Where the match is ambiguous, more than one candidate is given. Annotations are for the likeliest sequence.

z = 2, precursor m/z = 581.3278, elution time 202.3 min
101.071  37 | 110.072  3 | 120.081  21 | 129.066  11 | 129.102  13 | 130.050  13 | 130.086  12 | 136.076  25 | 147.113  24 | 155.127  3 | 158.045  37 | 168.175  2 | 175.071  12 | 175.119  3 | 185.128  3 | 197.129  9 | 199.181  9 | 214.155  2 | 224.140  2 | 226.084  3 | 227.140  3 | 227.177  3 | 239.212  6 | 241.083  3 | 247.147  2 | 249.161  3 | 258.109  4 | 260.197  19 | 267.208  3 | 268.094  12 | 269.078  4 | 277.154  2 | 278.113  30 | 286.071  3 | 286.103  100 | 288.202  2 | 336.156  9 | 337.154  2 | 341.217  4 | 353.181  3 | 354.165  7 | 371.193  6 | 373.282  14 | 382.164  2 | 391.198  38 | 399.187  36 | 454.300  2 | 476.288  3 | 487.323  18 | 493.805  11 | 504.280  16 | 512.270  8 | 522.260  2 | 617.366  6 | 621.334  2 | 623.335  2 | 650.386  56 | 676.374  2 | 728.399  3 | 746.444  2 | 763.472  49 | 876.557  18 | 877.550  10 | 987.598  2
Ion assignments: 147.113: y1, 260.197: y2, 373.282: y3, 487.323: y4, 650.386: y5, 763.472: y6, 876.557: y7, 158.045: b1, 286.103: b2, 399.187: b3, 512.270: b4, 129.102: y1-H2O, 130.086: y1-NH3, 746.444: y6-NH3, 268.094: b2-H2O, 269.078: b2-NH3, 382.164: b3-NH3, 130.050: a1, 258.109: a2, 371.193: a3, 199.181: int. LI-CO, 227.177: int. LI, 249.161: int. IY-CO, 277.154: int. IY, 278.113: int. YN, 341.217: int. NLL, 391.198: int. IYN, 504.280: int. LIYN, 101.071: immonium Q, 136.076: immonium Y
Proposed peptide: (ac)-DQLIYNLLK (99%)
Mods: acetylation on the N-terminus
Calculated monoisotopic mass: 1160.6441 Da
Bonds covered: 8 of 8
Neutral mass: 1160.641 Da
Residues the ladder does not order: none

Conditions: Biological source: Homo sapiens. Recorded for this sample: material: prostate tissue, FFPE radical prostatectomy; method: Super-SILAC spike-in standard, Q Exactive; extract: whole cell protein extract, FASP digest, SAX fractionation. The protease used was trypsin. The data were collected using HCD fragmentation.